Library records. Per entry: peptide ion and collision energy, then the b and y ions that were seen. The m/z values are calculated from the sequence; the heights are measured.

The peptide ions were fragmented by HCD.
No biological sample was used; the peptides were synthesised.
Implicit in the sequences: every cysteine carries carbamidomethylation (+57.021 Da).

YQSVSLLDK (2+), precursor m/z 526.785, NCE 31
<pre>
147.113 18 <y1>
262.140 22 <y2>
292.129 45 <b2>
337.708 1 <y6²⁺>
375.224 26 <y3>
379.161 9 <b3>
445.253 2 <y8²⁺>
488.308 10 <y4>
565.262 1 <b5>
575.340 30 <y5>
674.408 14 <y6>
678.346 1 <b6>
761.440 100 <y7>
889.499 10 <y8>
906.457 1 <b8>
</pre>

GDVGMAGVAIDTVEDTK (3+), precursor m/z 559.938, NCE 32
<pre>
147.113 100 <y1>
173.056 29 <b2>
182.097 5 <y3²⁺>
248.160 59 <y2>
272.124 18 <b3>
329.146 21 <b4>
363.187 16 <y3>
460.186 6 <b5>
492.230 16 <y4>
531.223 3 <b6>
574.296 7 <y11²⁺>
588.245 31 <b7>
591.298 50 <y5>
675.334 11 <y13²⁺>
687.313 16 <b8>
692.346 26 <y6>
758.350 15 <b9>
807.373 42 <y7>
920.457 15 <y8>
986.461 2 <b11>
991.494 43 <y9>
1147.584 2 <y11>
1218.621 7 <y12>
</pre>

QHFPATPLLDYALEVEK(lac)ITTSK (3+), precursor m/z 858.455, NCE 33
<pre>
147.113 41 <y1>
234.145 53 <y2>
266.125 36 <b2>
335.193 66 <y3>
390.195 11 <b7²⁺>
413.193 54 <b3>
436.240 100 <y4>
446.737 15 <b8²⁺>
489.279 7 <y8²⁺>
503.279 11 <b9²⁺>
549.324 50 <y5>
560.793 31 <b10²⁺>
581.283 9 <b5>
642.325 13 <b11²⁺>
677.843 15 <b12²⁺>
682.331 49 <b6>
749.440 53 <y6>
779.383 15 <b7>
878.483 78 <y7>
892.468 33 <b8>
977.551 72 <y8>
1005.552 12 <b9>
1106.594 60 <y9>
1120.579 51 <b10>
1170.610 9 <b20²⁺>
1283.642 8 <b11>
1290.715 19 <y11>
1354.679 21 <b12>
1453.778 6 <y12>
</pre>